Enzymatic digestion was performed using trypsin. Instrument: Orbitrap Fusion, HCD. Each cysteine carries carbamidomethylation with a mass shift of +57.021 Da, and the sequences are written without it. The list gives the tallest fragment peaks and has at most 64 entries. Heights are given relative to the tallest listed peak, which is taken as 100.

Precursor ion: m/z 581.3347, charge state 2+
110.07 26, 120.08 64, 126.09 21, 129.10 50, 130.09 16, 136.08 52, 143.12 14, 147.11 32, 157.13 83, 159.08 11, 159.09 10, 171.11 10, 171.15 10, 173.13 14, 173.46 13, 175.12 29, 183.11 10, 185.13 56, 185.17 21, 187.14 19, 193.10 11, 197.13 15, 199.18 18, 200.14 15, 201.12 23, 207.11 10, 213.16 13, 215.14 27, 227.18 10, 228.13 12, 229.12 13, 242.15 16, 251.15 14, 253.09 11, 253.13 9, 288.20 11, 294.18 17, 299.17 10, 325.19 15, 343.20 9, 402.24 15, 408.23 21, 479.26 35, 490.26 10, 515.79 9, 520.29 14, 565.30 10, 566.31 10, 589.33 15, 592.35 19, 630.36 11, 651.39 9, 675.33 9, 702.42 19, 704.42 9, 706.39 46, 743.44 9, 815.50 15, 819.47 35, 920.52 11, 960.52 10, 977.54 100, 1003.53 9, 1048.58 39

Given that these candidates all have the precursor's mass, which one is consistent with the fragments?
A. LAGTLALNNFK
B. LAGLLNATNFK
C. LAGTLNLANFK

LAGTLNLANFK, choice C.

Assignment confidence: 99%
Labelled peaks:
* 977.54 = y9
* 157.13 = a2
* 120.08 = imm. F
* 185.13 = b2
* 129.10 = y1-18
* 706.39 = y6
* 1048.58 = y10
* 819.47 = y7
* 479.26 = y4
* 147.11 = y1
* 215.14 = internal-TL
* 408.23 = y3
* 187.14 = internal-TL-28
* 592.35 = y5
* 294.18 = y2
* 242.15 = b3
* 130.09 = y1-17
* 325.19 = b4-18
* 200.14 = internal-LN-28
* 197.13 = internal-TL-18
* 228.13 = internal-LN
* 920.52 = y8
* 159.08 = internal-GT
* 960.52 = y9-17
* 299.17 = internal-NLA
* 343.20 = b4
* 515.79 = y10-18^2